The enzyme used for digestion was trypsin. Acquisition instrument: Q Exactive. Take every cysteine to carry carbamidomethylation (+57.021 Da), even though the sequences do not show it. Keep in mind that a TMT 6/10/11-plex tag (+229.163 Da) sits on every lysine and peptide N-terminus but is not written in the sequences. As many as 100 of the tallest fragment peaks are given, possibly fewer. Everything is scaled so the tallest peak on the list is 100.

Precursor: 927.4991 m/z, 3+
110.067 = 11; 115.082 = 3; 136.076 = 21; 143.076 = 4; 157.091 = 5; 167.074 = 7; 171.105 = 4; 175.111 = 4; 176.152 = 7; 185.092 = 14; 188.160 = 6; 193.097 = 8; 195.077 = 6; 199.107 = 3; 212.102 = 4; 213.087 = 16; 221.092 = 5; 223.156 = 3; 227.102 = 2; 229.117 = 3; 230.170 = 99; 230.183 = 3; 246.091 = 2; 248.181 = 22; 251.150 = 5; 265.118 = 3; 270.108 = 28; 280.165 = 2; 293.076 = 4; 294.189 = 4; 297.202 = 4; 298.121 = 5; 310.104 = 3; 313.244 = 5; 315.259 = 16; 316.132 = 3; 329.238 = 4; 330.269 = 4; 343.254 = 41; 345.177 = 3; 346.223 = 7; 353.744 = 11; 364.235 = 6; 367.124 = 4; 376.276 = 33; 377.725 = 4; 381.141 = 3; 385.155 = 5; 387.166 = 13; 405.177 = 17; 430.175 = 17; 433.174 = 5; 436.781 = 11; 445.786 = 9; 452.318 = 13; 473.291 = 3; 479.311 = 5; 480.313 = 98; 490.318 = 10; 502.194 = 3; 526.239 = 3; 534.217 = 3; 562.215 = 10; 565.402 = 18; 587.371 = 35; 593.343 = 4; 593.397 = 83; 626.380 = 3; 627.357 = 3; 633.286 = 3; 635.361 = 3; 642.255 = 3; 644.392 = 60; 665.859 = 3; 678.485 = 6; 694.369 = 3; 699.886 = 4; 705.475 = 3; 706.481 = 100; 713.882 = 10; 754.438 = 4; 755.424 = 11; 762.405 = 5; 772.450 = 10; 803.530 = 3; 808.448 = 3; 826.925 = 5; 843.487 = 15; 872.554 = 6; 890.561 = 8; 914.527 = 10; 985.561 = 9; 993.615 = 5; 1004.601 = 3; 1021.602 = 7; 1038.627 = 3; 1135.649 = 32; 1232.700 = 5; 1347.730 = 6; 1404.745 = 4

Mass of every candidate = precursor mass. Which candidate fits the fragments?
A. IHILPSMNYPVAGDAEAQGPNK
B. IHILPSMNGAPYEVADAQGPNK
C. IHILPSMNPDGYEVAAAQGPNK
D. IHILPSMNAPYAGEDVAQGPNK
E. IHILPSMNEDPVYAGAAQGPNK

(C)
Matched b and y ion counts: 18 for A, 20 for B, 23 for C, 18 for D and 19 for E.

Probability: 99%
Peaks accounted for: imm Y 136.076 | int(PS) 185.092 | int(GY-CO) 193.097 | int(NP) 212.102 | int(PD) 213.087 | int(GY) 221.092 | int(HI-CO) 223.156 | int(EV) 229.117 | tag ion 230.170 | int(MN) 246.091 | int(HI) 251.150 | int(PDG) 270.108 | y3^2 294.189 | b3^2 297.202 | int(PSM-H2O) 298.121 | a1 315.259 | int(PSM) 316.132 | b1 343.254 | b4^2 353.744 | int(HIL) 364.235 | y1 376.276 | int(PSMN) 430.175 | int(PDGY) 433.174 | b6-H2O^2 436.781 | b6^2 445.786 | a2 452.318 | y2-NH3 473.291 | b2 480.313 | y2 490.318 | int(PDGYE) 562.215 | a3 565.402 | y3 587.371 | b3 593.397 | y4-H2O 626.380 | int(PSMNPD) 642.255 | y4 644.392 | b10-NH3^2 665.859 | a4 678.485 | b11-NH3^2 694.369 | b4 706.481 | y5-NH3 755.424 | y5 772.450 | b5 803.530 | y6 843.487 | b6-H2O 872.554 | b6 890.561 | y7 914.527 | y8 985.561 | a7 993.615 | b7 1021.602 | b8 1135.649 | b9 1232.700 | b10 1347.730 | b11 1404.745